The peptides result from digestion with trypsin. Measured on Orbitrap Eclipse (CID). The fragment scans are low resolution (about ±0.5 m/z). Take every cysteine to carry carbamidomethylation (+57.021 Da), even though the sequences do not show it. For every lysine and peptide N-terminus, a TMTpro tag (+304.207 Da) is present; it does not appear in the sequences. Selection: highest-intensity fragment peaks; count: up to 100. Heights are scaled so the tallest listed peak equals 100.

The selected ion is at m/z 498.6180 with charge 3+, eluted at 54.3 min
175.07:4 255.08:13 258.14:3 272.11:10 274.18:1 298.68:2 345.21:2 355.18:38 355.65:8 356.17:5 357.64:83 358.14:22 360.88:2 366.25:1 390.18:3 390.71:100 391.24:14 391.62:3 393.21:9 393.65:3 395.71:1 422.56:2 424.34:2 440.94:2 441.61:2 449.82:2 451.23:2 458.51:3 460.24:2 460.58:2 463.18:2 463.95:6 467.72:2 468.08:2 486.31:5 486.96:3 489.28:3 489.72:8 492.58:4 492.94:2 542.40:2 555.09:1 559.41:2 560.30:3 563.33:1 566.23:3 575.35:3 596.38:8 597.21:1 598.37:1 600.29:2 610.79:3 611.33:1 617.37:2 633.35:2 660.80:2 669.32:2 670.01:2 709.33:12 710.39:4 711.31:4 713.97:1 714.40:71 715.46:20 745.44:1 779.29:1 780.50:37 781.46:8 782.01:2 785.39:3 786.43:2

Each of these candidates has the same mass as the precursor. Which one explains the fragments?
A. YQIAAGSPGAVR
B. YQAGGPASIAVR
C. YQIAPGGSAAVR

C; YQIAPGGSAAVR. How many b and y ions does each candidate match? 12 for A, 9 for B and 14 for C.

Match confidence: confident, 99%
Assigned peaks: 175.07 = y(1), 272.11 = y(6)-NH3 2+ or y(6)-H2O 2+, 355.18 = b(3) 2+, 357.64 = y(8) 2+, 390.71 = b(4) 2+, 393.21 = y(9) 2+, 486.31 = y(5)-NH3, 560.30 = y(6), 575.35 = b(9) 2+, 596.38 = b(2), 597.21 = b(2) iso1, 610.79 = b(10) 2+, 617.37 = y(7), 709.33 = b(3), 710.39 = b(3) iso1, 714.40 = y(8), 715.46 = y(8) iso1, 780.50 = b(4), 781.46 = b(4) iso1, 785.39 = y(9), 786.43 = y(9) iso1